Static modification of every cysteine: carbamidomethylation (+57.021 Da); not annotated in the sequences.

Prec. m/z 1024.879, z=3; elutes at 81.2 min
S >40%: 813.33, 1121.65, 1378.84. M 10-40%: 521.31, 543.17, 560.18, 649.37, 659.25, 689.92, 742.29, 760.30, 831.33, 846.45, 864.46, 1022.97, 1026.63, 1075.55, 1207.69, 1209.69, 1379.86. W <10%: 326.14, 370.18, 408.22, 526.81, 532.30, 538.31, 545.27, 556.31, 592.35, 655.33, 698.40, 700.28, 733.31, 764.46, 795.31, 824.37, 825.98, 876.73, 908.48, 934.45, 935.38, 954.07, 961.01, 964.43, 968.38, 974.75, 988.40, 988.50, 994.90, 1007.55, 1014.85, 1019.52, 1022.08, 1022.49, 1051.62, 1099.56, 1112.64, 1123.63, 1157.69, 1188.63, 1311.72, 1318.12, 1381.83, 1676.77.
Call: (ac)-ADSDEVTAPPAAAIAGSQPVGVNIAELVLVR (confidence 40%)
Measured neutral mass: 3071.615 Da
Fragment assignments: internal-PPAAA 408.22, internal-PPAAAI 521.31, b5 560.18, b6 659.25, y13^2 689.92, b7-H2O 742.29, b7 760.30, b8-H2O 813.33, y16^2 825.98, b8 831.33, y9 1026.63, y23-H2O^2 1112.64, y23^2 1121.65, y25^2 1207.69, y13 1378.84, b18-H2O 1676.77

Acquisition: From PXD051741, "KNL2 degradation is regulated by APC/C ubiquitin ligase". Source species: Arabidopsis thaliana. The study asks how the kinetochore protein KNL2 is degraded in Arabidopsis and tests the role of the APC/C ubiquitin ligase. Tagged KNL2 was affinity-purified from Arabidopsis suspension cells, and the co-purified proteins were identified by gel-based LC-MS/MS to find interaction partners, including ubiquitin-pathway proteins. The sample: extract: IgG bead affinity purification, in-gel tryptic digest. The proteins were cleaved with trypsin. Spectrometer: maXis.